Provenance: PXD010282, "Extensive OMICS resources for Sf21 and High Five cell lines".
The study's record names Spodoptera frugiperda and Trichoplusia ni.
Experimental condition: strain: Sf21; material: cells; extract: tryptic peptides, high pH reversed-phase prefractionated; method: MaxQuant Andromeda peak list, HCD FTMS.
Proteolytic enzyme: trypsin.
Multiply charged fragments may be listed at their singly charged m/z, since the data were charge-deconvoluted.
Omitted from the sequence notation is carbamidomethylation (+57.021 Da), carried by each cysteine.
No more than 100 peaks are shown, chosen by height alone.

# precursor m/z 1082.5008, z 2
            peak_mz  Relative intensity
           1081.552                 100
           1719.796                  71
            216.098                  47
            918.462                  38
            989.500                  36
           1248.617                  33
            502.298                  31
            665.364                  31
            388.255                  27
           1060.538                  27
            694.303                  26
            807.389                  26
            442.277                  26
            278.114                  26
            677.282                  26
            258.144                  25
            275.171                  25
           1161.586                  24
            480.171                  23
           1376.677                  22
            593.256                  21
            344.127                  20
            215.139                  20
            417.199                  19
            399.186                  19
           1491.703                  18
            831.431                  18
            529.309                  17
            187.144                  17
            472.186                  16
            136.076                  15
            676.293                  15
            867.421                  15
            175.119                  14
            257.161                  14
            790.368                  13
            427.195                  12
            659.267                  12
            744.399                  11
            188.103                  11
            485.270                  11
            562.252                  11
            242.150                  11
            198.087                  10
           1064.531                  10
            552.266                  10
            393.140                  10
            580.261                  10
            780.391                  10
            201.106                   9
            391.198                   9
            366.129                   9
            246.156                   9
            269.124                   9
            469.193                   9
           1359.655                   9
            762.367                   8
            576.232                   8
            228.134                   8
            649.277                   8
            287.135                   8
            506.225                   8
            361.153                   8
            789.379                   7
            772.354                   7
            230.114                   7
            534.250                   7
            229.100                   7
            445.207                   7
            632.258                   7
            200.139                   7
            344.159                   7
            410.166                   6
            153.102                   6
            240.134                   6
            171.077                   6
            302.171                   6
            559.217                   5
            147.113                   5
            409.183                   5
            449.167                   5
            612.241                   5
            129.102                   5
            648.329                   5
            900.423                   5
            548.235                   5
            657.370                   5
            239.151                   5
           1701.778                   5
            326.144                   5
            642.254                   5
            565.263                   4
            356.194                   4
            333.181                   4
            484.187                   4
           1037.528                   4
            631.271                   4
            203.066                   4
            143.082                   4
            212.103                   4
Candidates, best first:
1. NTAGTPMDQSTAASSSQSPVAR	99%
Modified residues: none; Calculated monoisotopic mass: 2162.9862 Da; Explained intensity: 39%; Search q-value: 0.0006; Source protein: SFRICE_000502 (LOC118274048, A0A2H1W957); Residues: 316-337; Protein's organism: Spodoptera frugiperda; Residues the ladder does not order: N1-T2, P6-M7, P19-V20
Ion assignments: y1 175.119, a2 188.103, b2-H2O 198.087, internal-TAG-H2O 212.103, b2 216.098, internal-TAG 230.114, y2 246.156, b3-H2O 269.124, b3 287.135, b4-H2O 326.144, internal-PMD 344.127, b4 344.159, b5-H2O 427.195, y4 442.277, b5 445.207, internal-PMDQ 472.186, y5 529.309, internal-PMDQS 559.217, y6 657.370, y7 744.399, y8 831.431, y9 918.462, y10 989.500, y11 1060.538, y12 1161.586, y13 1248.617, y14-NH3 1359.655, y14 1376.677, y15 1491.703, y17-H2O 1701.778, y17 1719.796